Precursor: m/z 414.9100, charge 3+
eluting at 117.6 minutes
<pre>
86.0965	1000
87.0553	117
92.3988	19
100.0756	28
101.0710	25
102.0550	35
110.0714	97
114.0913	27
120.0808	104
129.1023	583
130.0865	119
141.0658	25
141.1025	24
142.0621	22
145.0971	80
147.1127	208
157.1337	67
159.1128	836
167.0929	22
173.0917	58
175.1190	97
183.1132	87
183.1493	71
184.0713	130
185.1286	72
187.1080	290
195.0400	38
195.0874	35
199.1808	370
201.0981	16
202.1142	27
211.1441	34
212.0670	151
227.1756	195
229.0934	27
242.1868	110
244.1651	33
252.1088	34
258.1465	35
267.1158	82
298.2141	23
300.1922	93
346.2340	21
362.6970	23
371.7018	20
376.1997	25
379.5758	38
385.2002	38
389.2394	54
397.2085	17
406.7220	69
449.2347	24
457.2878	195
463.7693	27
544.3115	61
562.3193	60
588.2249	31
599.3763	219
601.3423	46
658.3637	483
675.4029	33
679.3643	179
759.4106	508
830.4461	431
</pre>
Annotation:
- imm L/I, 86.10
- a(2), 159.11
- y(7), 759.41
- y(6), 658.36
- y(8), 830.45
- internal II-28, 199.18
- b(2), 187.11
- internal II, 227.18
- y(3), 457.29
- y(1), 175.12
- b(3), 300.19
- internal AT-28, 145.10
- internal IA, 185.13
- y(8)-18^2+, 406.72
- internal IA-28, 157.13
- internal AT, 173.09
- y(5), 601.34
- internal IIA, 298.21
Shortlist:
#1 SVIIATGGSPK(+57.02)R (medium)

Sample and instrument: Sample conditions: organism: Helicobacter pylori. Digestion enzyme: trypsin.